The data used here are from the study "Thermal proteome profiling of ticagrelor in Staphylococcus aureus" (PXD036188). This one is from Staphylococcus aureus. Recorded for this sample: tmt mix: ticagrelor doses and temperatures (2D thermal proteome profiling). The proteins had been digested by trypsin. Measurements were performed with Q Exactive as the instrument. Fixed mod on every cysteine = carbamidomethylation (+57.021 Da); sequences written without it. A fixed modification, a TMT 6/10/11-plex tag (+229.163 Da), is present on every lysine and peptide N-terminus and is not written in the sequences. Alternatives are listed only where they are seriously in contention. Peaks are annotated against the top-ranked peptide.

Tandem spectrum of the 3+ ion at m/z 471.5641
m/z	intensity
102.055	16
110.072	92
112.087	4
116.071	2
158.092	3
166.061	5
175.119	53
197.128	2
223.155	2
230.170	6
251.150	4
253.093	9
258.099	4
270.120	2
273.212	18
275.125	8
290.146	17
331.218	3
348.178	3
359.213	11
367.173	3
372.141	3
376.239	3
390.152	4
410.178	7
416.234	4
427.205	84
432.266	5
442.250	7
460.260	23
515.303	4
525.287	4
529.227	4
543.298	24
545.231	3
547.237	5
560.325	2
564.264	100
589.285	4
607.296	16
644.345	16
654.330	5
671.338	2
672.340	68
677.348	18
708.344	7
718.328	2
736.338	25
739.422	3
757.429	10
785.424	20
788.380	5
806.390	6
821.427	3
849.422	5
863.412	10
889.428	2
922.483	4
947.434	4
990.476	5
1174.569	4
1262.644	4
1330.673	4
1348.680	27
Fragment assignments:
mz,ion
102.055,imm. E
110.072,imm. H
112.087,imm. R-NH3
158.092,y1-NH3
175.119,y1
223.155,int. IH-CO
230.170,cleaved tag
251.150,int. IH
253.093,int. HD
275.125,int. HH
290.146,y2
331.218,a1
359.213,b1
390.152,int. HHD
410.178,y3-NH3
427.205,y3
432.266,a2
442.250,b2-H2O
460.260,b2
543.298,b3-CH4SO
547.237,y4-NH3
564.264,y4
589.285,b3-H2O
607.296,b3
672.340,b4-CH4SO
677.348,y5
708.344,a4
718.328,b4-H2O
736.338,b4
785.424,b5-CH4SO
788.380,y6-H2O
806.390,y6
821.427,a5
849.422,b5
889.428,y7-CH4SO
922.483,b6-CH4SO
990.476,y8-CH4SO
1174.569,b8-CH4SO
Likeliest peptide: ETM(+15.99)EIHHDR
Certainty: almost certain
Alternatives: none
Modified residues: oxidation on M3
Error: -0.9 ppm
Bond coverage: 8 of 8
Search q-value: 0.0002
Protein: Superoxide dismutase [Mn/Fe] 1 (sodA, P0A0J1)
Protein positions: 22-30
Residues whose order the peaks leave open: none